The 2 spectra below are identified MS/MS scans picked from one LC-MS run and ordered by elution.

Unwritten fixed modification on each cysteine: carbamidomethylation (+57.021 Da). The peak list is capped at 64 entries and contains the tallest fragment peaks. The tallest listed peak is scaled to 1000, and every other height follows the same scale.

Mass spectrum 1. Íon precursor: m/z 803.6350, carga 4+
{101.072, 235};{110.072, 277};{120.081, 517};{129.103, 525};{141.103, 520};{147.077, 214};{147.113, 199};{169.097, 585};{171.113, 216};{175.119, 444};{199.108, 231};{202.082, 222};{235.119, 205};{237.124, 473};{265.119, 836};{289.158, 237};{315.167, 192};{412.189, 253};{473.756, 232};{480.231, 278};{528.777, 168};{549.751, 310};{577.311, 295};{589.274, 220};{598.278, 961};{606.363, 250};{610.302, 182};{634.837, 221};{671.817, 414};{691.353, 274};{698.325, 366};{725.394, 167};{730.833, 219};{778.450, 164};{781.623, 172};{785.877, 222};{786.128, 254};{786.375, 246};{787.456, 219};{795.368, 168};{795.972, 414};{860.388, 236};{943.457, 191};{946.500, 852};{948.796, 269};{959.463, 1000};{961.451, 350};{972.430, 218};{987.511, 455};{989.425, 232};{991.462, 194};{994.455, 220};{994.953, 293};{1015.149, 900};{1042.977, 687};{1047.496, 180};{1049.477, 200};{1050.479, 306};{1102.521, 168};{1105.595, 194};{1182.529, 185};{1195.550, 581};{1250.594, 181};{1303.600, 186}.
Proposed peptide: APAESRPFGTLPPRPPGQDTSMDDNPFGTR
Confidence: 0.90
Backbone bonds with an ion: 7 of 29
Order not fixed by the main ion series: A3-L11, P13-D24, P26-T29
Assignments:
{101.072, 235} immonium Q;{110.072, 277} ?;{120.081, 517} immonium F;{129.103, 525} ?;{141.103, 520} a(2);{147.077, 214} ?;{147.113, 199} ?;{169.097, 585} b(2);{171.113, 216} ?;{175.119, 444} y(1);{199.108, 231} ?;{202.082, 222} ?;{235.119, 205} ?;{237.124, 473} ?;{265.119, 836} ?;{289.158, 237} y(5)²⁺;{315.167, 192} ?;{412.189, 253} ?;{473.756, 232} ?;{480.231, 278} ?;{528.777, 168} ?;{549.751, 310} ?;{577.311, 295} y(5);{589.274, 220} ?;{598.278, 961} ?;{606.363, 250} ?;{610.302, 182} ?;{634.837, 221} ?;{671.817, 414} ?;{691.353, 274} y(6);{698.325, 366} ?;{725.394, 167} ?;{730.833, 219} ?;{778.450, 164} ?;{781.623, 172} ?;{785.877, 222} y(29)⁴⁺;{786.128, 254} y(29)⁴⁺ isotope;{786.375, 246} y(29)⁴⁺ 2nd isotope;{787.456, 219} ?;{795.368, 168} ?;{795.972, 414} ?;{860.388, 236} ?;{943.457, 191} ?;{946.500, 852} ?;{948.796, 269} ?;{959.463, 1000} ?;{961.451, 350} ?;{972.430, 218} ?;{987.511, 455} ?;{989.425, 232} ?;{991.462, 194} ?;{994.455, 220} y(18)²⁺;{994.953, 293} y(18)²⁺ isotope;{1015.149, 900} y(28)³⁺;{1042.977, 687} y(19)²⁺;{1047.496, 180} y(29)³⁺;{1049.477, 200} ?;{1050.479, 306} ?;{1102.521, 168} ?;{1105.595, 194} ?;{1182.529, 185} ?;{1195.550, 581} ?;{1250.594, 181} ?;{1303.600, 186} ?.

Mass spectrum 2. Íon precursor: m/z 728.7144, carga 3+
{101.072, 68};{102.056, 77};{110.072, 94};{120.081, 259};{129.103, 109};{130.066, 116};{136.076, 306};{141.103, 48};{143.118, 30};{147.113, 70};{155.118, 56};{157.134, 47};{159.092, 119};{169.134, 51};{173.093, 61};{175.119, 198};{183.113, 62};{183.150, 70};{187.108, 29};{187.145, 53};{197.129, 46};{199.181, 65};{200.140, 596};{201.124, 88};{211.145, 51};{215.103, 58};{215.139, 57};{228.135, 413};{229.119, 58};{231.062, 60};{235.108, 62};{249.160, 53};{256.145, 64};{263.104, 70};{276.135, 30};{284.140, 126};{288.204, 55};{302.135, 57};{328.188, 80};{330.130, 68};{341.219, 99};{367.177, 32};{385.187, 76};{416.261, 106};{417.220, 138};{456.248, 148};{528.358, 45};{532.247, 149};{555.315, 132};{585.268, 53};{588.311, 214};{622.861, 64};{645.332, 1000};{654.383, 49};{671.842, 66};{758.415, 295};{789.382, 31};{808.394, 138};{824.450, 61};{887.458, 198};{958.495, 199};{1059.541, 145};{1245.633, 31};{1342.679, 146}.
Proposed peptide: NIIDVVSTPWTAELGGDQLR
Confidence: 0.99
Backbone bonds with an ion: 16 of 19
Order not fixed by the main ion series: N1-I2, S7-T8, G16-D17
Assignments:
{101.072, 68} immonium Q;{102.056, 77} immonium E;{110.072, 94} ?;{120.081, 259} ?;{129.103, 109} ?;{130.066, 116} ?;{136.076, 306} ?;{141.103, 48} ?;{143.118, 30} ?;{147.113, 70} ?;{155.118, 56} ?;{157.134, 47} ?;{159.092, 119} immonium W;{169.134, 51} ?;{173.093, 61} int TA;{175.119, 198} y(1);{183.113, 62} ?;{183.150, 70} ?;{187.108, 29} int VS;{187.145, 53} ?;{197.129, 46} ?;{199.181, 65} ?;{200.140, 596} a(2);{201.124, 88} int ID-CO;{211.145, 51} ?;{215.103, 58} int DV;{215.139, 57} ?;{228.135, 413} b(2);{229.119, 58} int ID;{231.062, 60} ?;{235.108, 62} ?;{249.160, 53} ?;{256.145, 64} int PW-CO;{263.104, 70} ?;{276.135, 30} ?;{284.140, 126} int PW;{288.204, 55} y(2);{302.135, 57} int TAE;{328.188, 80} int IDV;{330.130, 68} ?;{341.219, 99} b(3);{367.177, 32} int TPW-H2O;{385.187, 76} int TPW;{416.261, 106} y(3);{417.220, 138} ?;{456.248, 148} b(4);{528.358, 45} ?;{532.247, 149} ?;{555.315, 132} b(5);{585.268, 53} int PWTAE;{588.311, 214} y(5);{622.861, 64} ?;{645.332, 1000} y(6);{654.383, 49} b(6);{671.842, 66} y(12)²⁺;{758.415, 295} y(7);{789.382, 31} ?;{808.394, 138} ?;{824.450, 61} b(8)-H2O;{887.458, 198} y(8);{958.495, 199} y(9);{1059.541, 145} y(10);{1245.633, 31} y(11);{1342.679, 146} y(12).

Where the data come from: Material from Homo sapiens was analysed. Experimental condition: material: kidney tissue; method: LC-MS/MS, Q Exactive HF. Enzyme used for proteolysis: trypsin. Precursor fragmentation: HCD.